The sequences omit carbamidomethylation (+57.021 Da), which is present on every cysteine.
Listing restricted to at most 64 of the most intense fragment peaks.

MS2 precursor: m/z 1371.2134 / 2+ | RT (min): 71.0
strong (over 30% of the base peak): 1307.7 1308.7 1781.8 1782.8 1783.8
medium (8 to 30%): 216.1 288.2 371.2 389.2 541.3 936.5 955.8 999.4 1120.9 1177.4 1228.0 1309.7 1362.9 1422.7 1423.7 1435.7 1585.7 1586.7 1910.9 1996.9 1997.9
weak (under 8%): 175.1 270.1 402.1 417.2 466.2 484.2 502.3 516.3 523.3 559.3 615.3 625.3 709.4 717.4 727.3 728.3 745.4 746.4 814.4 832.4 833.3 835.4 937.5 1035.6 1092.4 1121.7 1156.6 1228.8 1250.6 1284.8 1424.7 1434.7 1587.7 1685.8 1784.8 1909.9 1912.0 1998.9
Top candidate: SSITLGWSKPVYDGGSAVTGYVVEIR
Confidence: 0.99
Also possible: none found
Mods: none
Elemental formula: C124H193N31O39
Precursor error: +1.8 ppm
Matched intensity: 74%
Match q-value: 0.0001
Protein match: Titin (TTN, Q8WZ42)
Neutral mass: 2740.412 Da
Fragment ions: b3-H2O (270.1), b3 or y2 (288.2), b4-H2O (371.2), b4 (389.2), y3 (417.2), b5-H2O (484.2), b5 (502.3), y4 (516.3), b6-H2O (541.3), b6 (559.3), y5 (615.3), a7 (717.4), b7-H2O (727.3), b7 (745.4), b7 M+1 (746.4), b8-H2O (814.4), b8 (832.4), b8 M+1 (833.3), y7 (835.4), y8 (936.5), y8 M+1 (937.5), y18 2+ (955.8), y19 2+ (999.4), y9 (1035.6), y21 2+ (1120.9), b11 (1156.6), y22 2+ (1177.4), y23 2+ or b24 2+ (1228.0), y12 (1250.6), y13 (1307.7), y13 M+1 (1308.7), y14 (1422.7), y14 M+1 (1423.7), b13 (1434.7), y15 (1585.7), y15 M+1 (1586.7), y17 (1781.8), y17 M+1 (1782.8), y18 (1909.9), y18 M+1 (1910.9), y19 (1996.9)

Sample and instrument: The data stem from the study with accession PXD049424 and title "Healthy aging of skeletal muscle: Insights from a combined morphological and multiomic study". Species of origin: Homo sapiens. Sample details: material: skeletal muscle biopsy; clinical group: healthy (no neuromuscular disorder); extract: whole tissue protein lysate, tryptic digest. Cleavage enzyme: trypsin. Spectra from Orbitrap Fusion Lumos, fragmentation method HCD. Fragment tolerance: 0.5 m/z.